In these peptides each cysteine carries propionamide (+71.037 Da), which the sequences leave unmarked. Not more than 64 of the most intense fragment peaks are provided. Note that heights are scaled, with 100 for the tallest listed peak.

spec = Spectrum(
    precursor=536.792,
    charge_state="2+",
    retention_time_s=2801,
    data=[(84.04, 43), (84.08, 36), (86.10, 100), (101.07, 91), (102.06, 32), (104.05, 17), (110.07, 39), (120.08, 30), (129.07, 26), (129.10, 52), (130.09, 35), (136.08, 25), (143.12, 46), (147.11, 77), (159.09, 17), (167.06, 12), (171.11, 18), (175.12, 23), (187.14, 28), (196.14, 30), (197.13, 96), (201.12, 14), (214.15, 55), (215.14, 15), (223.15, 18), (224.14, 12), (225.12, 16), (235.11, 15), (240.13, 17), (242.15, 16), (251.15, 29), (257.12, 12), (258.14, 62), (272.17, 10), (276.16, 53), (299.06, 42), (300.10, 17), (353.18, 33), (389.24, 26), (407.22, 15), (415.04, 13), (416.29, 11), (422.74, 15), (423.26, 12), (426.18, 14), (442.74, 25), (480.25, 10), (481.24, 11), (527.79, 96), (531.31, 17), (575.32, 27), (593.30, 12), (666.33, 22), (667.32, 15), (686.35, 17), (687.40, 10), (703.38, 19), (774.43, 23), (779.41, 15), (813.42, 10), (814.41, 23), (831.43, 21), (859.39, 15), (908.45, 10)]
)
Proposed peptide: QIQQWIEK
Confidence: very strong, 99%
Modifications: none
Calculated monoisotopic mass: 1071.5713 Da
Bonds covered: 6 of 7
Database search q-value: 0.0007
Protein match: Translation initiation factor IF-3, mitochondrial (MTIF3, Q32KZ1)
Protein positions: 173-180
Protein's organism: Bos taurus
Neutral mass: 1071.569 Da
Peak annotations: 147.11 = y(1) +K | 276.16 = y(2) +E | 389.24 = y(3) +I | 575.32 = y(4) +W | 703.38 = y(5) +Q | 831.43 = y(6) +Q | 242.15 = b(2) +QI | 129.10 = y(1)-H2O | 130.09 = y(1)-NH3 | 258.14 = y(2)-H2O | 686.35 = y(5)-NH3 | 813.42 = y(6)-H2O | 814.41 = y(6)-NH3 | 407.22 = y(6)-H2O++ | 224.14 = b(2)-H2O | 225.12 = b(2)-NH3 | 353.18 = b(3)-NH3 | 480.25 = b(4)-H2O | 481.24 = b(4)-NH3 | 666.33 = b(5)-H2O | 667.32 = b(5)-NH3 | 779.41 = b(6)-H2O | 101.07 = a(1) | 214.15 = a(2) | 527.79 = prec-H2O++ | 257.12 = internal QQ | 84.04 = Imm-E-H2O | 84.08 = Imm-K-NH3 | 86.10 = Imm-L/I | 102.06 = Imm-E | 159.09 = Imm-W

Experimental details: The sample is from Bos taurus. Sample conditions: strain: German Holstein; material: kidney cortex and medulla; medium: total mixed ration, 15% crude protein. Digestion protease: trypsin. The experiment used Q Exactive HF as its mass spectrometer.